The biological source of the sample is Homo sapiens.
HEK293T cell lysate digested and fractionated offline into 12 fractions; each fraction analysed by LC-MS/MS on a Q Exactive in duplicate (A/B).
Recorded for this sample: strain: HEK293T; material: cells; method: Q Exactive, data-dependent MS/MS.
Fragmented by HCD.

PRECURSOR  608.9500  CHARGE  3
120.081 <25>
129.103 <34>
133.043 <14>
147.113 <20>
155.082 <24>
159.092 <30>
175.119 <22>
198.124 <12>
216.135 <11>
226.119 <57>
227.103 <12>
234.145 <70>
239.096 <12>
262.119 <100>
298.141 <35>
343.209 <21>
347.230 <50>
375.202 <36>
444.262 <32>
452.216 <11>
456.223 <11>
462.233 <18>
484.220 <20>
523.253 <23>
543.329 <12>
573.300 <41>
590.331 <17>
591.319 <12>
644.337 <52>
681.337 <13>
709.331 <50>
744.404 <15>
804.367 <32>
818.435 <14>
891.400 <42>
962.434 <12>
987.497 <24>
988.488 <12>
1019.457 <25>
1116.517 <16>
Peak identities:
133.043 → imm(C(cam))
155.082 → int PG
159.092 → imm(W)
175.119 → y1
198.124 → a2
226.119 → b2
227.103 → int PE
298.141 → int PEA
343.209 → y3
444.262 → y4
452.216 → b4
484.220 → int PEAW
523.253 → b5
573.300 → y5
644.337 → y6
681.337 → a6
709.331 → b6
804.367 → y7
891.400 → y8
962.434 → y9
1019.457 → y10
1116.517 → y11
Best match: PQPEAWPGASC[Carbamidomethyl]AETPAR
Match confidence: very strong, 99%
Theoretical neutral mass: 1823.8261 Da
Share of listed intensity explained: 55%
Species: Homo sapiens
Precursor neutral mass: 1823.828 Da